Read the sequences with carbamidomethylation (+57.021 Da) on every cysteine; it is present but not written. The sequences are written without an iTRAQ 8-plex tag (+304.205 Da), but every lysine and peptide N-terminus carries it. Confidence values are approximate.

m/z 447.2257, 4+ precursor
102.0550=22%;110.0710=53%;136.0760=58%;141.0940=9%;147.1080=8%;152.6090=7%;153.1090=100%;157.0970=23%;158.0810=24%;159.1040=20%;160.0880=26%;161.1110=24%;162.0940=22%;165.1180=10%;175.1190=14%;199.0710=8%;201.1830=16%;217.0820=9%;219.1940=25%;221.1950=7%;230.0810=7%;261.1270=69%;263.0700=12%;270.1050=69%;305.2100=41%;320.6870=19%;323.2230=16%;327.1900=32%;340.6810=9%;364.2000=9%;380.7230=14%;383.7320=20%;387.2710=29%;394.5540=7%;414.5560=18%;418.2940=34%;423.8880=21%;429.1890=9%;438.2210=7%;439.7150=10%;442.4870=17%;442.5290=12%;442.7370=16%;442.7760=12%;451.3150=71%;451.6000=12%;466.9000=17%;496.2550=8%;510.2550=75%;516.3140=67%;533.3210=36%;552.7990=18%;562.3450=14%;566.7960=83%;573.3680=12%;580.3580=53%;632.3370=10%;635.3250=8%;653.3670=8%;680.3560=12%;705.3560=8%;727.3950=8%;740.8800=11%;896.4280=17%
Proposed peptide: LDM[Oxidation]SEYM[Oxidation]EK
ID confidence: 50%
Runners-up: IDM[Oxidation]SEYM[Oxidation]EK (prob. 50%)
Mass alone cannot separate the I and L versions.
Fragment matches (top candidate):
ion	m/z
immonium E	102.0550
immonium Y	136.0760
whole tag	305.2100
y3++	364.2000
b1	418.2940
y1	451.3150
y5++	510.2550
b2	533.3210
y2-H2O	562.3450
y2	580.3580
b3	680.3560
y3	727.3950
b5	896.4280

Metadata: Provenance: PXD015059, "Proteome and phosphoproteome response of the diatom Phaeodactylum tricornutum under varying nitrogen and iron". The sample analysed here came from Phaeodactylum tricornutum. Conditions of this sample: material: cells. Digested with trypsin. Acquisition was done on LTQ Orbitrap Velos.